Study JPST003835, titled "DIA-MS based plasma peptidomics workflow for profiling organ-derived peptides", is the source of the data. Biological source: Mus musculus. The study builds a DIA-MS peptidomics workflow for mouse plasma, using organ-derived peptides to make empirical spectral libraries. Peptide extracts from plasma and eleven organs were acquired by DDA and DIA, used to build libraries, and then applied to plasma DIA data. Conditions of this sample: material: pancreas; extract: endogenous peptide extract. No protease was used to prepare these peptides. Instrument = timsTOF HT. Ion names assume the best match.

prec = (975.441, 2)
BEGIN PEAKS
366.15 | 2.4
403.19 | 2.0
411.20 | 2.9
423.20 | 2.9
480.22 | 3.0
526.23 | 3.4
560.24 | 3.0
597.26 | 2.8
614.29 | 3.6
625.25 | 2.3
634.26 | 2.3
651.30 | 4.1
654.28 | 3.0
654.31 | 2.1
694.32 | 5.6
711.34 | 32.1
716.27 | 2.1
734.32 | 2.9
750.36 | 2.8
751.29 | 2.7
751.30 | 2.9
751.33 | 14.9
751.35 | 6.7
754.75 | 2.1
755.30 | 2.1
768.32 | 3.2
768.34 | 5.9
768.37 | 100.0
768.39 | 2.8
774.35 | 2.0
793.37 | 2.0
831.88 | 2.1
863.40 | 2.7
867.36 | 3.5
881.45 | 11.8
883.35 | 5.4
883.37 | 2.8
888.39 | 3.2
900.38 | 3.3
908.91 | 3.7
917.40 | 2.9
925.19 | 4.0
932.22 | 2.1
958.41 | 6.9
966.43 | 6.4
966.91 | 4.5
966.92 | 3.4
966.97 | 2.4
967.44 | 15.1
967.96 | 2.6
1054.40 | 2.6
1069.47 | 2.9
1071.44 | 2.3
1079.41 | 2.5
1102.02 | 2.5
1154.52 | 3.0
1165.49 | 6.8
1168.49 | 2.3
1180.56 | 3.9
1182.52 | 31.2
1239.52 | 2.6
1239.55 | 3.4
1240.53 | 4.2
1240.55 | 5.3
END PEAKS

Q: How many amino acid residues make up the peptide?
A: A total of 18 residues.

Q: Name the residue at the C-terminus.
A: That is valine (V).

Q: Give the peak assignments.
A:
y4 403.19
y6 614.29
y7 711.34
y8 768.37
y9 881.45
b4 411.20
b5 526.23
b6 654.28
b7 768.32
b8 883.35
b10 1182.52
b11 1239.55
b14++ 774.35
b16++ 888.39
y6-NH3 597.26
y7-NH3 694.32
y8-NH3 751.33
b7-NH3 751.30
b10-NH3 1165.49
a10 1154.52
precursor-H2O++ 966.43
precursor-NH3++ 966.92
internal PPNN 423.20

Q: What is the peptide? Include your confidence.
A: (pyro)-QNGKDQNDWIGPPNNNGV
Reliability: near certain

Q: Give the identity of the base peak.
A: The peak at m/z 768.37 is y8: the last 8 residues (GPPNNNGV), charge 1+.

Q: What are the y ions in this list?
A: y4, y6, y7, y8 and y9.

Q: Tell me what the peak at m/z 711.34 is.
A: The ion y7 accounts for m/z 711.34: the last 7 residues (PPNNNGV), charge 1+.

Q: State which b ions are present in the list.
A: b4, b5, b6, b7, b8, b10, b11, b14 and b16.